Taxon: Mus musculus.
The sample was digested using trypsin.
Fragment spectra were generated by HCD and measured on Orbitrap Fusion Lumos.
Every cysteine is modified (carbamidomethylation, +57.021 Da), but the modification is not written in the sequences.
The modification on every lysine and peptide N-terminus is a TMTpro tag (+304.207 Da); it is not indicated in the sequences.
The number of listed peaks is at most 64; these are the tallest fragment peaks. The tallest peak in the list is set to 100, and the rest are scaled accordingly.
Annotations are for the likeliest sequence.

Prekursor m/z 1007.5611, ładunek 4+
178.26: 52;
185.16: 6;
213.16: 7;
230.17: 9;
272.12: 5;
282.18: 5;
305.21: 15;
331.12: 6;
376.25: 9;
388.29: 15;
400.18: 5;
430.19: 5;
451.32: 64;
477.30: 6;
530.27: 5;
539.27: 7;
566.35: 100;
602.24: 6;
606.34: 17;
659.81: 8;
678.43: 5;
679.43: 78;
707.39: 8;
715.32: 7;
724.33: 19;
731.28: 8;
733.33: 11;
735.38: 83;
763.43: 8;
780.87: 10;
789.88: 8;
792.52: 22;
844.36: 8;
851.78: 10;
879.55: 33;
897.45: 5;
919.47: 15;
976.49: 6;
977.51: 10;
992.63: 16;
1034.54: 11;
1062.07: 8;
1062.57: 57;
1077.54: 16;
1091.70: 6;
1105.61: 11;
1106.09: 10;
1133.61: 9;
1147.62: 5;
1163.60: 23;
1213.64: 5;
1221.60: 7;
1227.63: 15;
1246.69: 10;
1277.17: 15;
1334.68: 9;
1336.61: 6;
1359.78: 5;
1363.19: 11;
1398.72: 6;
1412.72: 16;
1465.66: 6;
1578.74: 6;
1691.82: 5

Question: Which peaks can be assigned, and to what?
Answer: 451.32 = y1 +K, 566.35 = y2 +D, 679.43 = y3 +L, 792.52 = y4 +L, 879.55 = y5 +S, 992.63 = y6 +L, 1091.70 = y7 +V, 376.25 = b1 +A, 477.30 = b2 +T, 606.34 = b3 +E, 735.38 = b4 +E, 919.47 = b6 +PS, 976.49 = b7 +G, 1077.54 = b8 +T, 1221.60 = b10 +GS, 1336.61 = b11 +D, 1465.66 = b12 +E, 1578.74 = b13 +L, 1691.82 = b14 +I, 1062.57 = b15^2 +K, 1106.09 = b16^2 +S, 1163.60 = b17^2 +D, 1227.63 = b18^2 +Q, 1277.17 = b19^2 +V, 707.39 = a4, 185.16 = internal-VL-CO, 213.16 = internal-VL, 331.12 = internal-SDQ, 400.18 = internal-PSGTG, 430.19 = internal-SDQV, 763.43 = internal-KSDQ, 305.21 = cleaved tag

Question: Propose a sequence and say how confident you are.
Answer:
  ATEEPSGTGSDELIKSDQVNGVLVLSLLDK (confidence 99%)